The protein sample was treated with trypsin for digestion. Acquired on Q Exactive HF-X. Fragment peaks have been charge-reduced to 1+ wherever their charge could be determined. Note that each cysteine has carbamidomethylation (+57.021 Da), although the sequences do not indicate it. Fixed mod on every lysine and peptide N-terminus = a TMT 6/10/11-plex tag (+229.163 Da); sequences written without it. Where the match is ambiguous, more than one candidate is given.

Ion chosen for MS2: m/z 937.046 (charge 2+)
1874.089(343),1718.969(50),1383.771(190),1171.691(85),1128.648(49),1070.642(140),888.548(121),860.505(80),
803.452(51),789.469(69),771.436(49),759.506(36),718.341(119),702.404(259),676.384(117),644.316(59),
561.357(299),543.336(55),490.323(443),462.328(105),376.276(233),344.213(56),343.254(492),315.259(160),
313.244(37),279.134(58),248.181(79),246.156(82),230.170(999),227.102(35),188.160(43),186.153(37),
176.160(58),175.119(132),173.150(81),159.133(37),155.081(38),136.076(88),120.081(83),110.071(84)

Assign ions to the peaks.
  230.17 tag ion
  343.25 b1
  490.32 b2
  561.36 y3
  702.40 b4
  376.28 y1
  1383.77 b11
  315.26 a1
  1070.64 y8
  676.38 y4
  462.33 a2
  1171.69 y9
  120.08 immonium F
  860.51 y6
  789.47 y5
  803.45 b5

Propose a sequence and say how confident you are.
LFPDTPLALDANK [0.99]

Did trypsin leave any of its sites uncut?
Missed cleavages: none.

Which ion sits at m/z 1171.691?
The peak at m/z 1171.691 belongs to y9, i.e. the last 9 residues (TPLALDANK), charge 1+.